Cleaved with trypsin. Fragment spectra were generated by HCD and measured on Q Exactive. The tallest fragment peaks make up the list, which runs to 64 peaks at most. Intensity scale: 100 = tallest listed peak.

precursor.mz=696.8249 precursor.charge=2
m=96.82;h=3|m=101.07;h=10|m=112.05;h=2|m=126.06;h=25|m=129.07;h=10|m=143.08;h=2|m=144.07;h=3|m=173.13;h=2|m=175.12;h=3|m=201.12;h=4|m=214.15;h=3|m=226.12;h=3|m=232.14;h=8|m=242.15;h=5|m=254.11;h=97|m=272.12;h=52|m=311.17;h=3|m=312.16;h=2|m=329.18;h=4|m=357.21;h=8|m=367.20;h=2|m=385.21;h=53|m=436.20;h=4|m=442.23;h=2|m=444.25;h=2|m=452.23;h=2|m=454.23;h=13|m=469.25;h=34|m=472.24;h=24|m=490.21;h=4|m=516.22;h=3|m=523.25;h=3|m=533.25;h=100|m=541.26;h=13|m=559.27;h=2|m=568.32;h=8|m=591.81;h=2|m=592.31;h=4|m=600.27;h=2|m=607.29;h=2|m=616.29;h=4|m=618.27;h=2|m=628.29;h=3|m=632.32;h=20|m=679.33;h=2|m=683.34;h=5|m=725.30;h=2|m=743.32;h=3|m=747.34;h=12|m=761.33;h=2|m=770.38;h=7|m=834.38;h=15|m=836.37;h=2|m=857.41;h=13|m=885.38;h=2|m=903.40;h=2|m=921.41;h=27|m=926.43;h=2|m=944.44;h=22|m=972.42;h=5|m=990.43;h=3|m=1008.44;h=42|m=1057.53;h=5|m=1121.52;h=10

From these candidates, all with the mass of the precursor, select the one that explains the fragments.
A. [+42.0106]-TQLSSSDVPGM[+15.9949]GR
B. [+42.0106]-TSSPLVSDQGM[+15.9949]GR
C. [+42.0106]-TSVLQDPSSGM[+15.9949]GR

Option: A; peptide: [+42.0106]-TQLSSSDVPGM[+15.9949]GR. b and y ions matched: 16 for A, 4 for B and 4 for C.

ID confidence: confident
Identified fragments:
101.07 Imm-Q
144.07 b1
173.13 int(LS-CO)
175.12 y1
201.12 int(LS)
214.15 int(QL-CO)
232.14 y2
242.15 int(QL)
254.11 b2-H2O
272.12 b2
311.17 int(QLS-H2O)
312.16 int(DVP)
329.18 int(QLS)
357.21 a3
367.20 b3-H2O
385.21 b3
436.20 y4
444.25 a4
454.23 b4-H2O
469.25 y5-CH4SO
472.24 b4
516.22 y5-NH3
533.25 y5
541.26 b5-H2O
559.27 b5
568.32 y6-CH4SO
616.29 y12-H2O²⁺
628.29 b6-H2O
632.32 y6
683.34 y7-CH4SO
743.32 b7-H2O
747.34 y7
761.33 b7
770.38 y8-CH4SO
834.38 y8
857.41 y9-CH4SO
903.40 y9-H2O
921.41 y9
944.44 y10-CH4SO
990.43 y10-H2O
1008.44 y10
1057.53 y11-CH4SO
1121.52 y11